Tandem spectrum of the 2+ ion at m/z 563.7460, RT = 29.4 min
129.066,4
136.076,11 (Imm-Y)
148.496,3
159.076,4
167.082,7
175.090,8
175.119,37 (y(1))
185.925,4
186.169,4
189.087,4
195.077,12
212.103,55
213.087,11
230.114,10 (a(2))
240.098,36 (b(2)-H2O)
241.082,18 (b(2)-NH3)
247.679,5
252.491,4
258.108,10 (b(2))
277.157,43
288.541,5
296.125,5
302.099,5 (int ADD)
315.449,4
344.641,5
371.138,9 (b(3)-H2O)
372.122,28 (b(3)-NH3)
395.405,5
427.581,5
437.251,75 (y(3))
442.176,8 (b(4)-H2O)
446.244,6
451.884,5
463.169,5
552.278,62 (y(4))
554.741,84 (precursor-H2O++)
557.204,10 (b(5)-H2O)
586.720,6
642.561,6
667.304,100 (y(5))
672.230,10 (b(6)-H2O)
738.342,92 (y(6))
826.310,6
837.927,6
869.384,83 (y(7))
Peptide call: QEMADDYVR
Confidence: secure
Elemental formula: C46H71N13O18S
Error: +1.2 ppm
Protein: Heterodisulfide reductase (THSYN_16435, A0A2K8U9W9)
Taxon: Candidatus Thiodictyon
Order not shown by the fragments: Q1-E2, Y7-V8

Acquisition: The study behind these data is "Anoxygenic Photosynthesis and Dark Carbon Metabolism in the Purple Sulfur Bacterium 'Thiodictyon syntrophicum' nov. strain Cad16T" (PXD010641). The material is from Candidatus Thiodictyon syntrophicum str. Cad16. Sample details: strain: Cad16T; genome: GCA_002813775.1; material: cells from in situ dialysis bag culture; medium: autotrophic Pfennig's medium II; setting: Lake Cadagno chemocline, in situ. The enzyme used for digestion was trypsin. Recorded with HCD fragmentation (instrument: Q Exactive).